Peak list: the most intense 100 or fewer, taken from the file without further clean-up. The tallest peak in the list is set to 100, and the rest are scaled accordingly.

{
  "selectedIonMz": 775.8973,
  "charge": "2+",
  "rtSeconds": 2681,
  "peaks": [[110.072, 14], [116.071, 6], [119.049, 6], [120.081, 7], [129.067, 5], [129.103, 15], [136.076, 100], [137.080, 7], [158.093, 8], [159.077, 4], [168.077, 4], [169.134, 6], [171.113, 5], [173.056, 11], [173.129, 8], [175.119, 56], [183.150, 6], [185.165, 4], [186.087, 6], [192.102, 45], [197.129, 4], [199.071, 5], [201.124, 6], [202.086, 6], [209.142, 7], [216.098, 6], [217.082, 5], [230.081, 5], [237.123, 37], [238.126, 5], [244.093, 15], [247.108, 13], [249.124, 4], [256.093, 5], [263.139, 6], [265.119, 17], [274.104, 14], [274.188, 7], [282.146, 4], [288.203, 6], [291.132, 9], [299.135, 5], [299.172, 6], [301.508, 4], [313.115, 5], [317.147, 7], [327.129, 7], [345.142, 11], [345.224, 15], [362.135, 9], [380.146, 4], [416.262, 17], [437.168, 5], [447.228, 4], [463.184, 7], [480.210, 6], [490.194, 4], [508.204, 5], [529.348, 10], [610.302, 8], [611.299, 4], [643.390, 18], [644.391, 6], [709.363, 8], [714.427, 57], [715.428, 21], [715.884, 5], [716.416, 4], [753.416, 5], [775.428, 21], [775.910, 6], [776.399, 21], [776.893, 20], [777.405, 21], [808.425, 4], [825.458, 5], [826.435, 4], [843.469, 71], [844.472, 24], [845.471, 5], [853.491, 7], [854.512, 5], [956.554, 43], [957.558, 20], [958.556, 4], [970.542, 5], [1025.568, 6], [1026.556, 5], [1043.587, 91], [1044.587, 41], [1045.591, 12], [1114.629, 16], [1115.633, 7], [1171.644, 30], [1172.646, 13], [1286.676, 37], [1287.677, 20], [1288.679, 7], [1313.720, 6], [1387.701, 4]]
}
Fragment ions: int. GA at 129.067; Imm-Y at 136.076; Imm-Y 13C at 137.080; y1-NH3 at 158.093; int. AS at 159.077; int. AV at 171.113; int. DG at 173.056; int. SL-CO at 173.129; y1 at 175.119; int. AN at 186.087; int. TD-H2O at 199.071; int. SL at 201.124; int. GAS at 216.098; int. TD at 217.082; a2 at 237.123; a2 13C at 238.126; int. DGA at 244.093; b2-H2O at 247.108; int. TDG-H2O at 256.093; b2 at 265.119; int. TDG at 274.104; y2 at 274.188; int. ANL at 299.172; int. TDGA at 345.142; y3 at 345.224; b3-H2O at 362.135; b3 at 380.146; y4 at 416.262; b4 at 437.168; a5 at 480.210; b5-H2O at 490.194; b5 at 508.204; y5 at 529.348; y6 at 643.390; y6 13C at 644.391; y7 at 714.427; y7 13C at 715.428; y8-H2O at 825.458; y8 at 843.469; y8 13C at 844.472; y8 13C2 at 845.471; y9 at 956.554; y9 13C at 957.558; y9 13C2 at 958.556; y10-H2O at 1025.568; y10-NH3 at 1026.556; y10 at 1043.587; y10 13C at 1044.587; y10 13C2 at 1045.591; y11 at 1114.629; y11 13C at 1115.633; y12 at 1171.644; y12 13C at 1172.646; y13 at 1286.676; y13 13C at 1287.677; y13 13C2 at 1288.679
Peptide: YTDGASLEANLAAVR - almost certain
Elemental formula: C66H107N19O24
Calculated mass: 1549.7736 Da
Intensity explained: 73%
Observed mass: 1549.780 Da
Residues whose order the peaks leave open: Y1-T2

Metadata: The sample was obtained from Streptomyces peucetius subsp. caesius. The protein sample was treated with trypsin for digestion. Run on Q Exactive HF, fragmented with HCD.